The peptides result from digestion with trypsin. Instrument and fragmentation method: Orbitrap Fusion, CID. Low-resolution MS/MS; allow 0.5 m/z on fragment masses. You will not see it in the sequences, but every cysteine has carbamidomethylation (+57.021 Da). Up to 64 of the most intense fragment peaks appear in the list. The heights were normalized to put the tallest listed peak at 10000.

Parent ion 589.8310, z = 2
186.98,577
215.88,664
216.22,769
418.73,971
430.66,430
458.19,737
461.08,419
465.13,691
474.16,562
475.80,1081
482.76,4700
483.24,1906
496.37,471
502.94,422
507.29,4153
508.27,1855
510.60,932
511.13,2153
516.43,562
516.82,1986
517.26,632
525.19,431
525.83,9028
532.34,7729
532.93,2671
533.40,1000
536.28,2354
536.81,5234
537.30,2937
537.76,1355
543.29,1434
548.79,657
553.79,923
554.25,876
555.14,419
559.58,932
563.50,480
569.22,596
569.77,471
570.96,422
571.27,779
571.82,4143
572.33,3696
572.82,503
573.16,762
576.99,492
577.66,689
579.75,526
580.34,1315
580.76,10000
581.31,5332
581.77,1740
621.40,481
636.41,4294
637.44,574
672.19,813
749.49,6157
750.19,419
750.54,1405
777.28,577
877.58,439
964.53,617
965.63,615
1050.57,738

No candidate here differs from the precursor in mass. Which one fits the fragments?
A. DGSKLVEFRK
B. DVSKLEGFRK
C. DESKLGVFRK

It's B: DVSKLEGFRK. Matched b and y ions stand at 3 for A, 11 for B and 3 for C.

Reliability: firm
Fragment assignments:
507.29 y4+
636.41 y5+ +E
749.49 y6+ +L
877.58 y7+ +K
964.53 y8+ +S
482.76 y8++
532.34 y9++ +V
543.29 b5+
672.19 b6+ +E
516.82 b9++ +GFR
525.19 b5-H2O+
186.98 a2+
580.76 prec-H2O++
508.27 y4+ isotope
637.44 y5+ isotope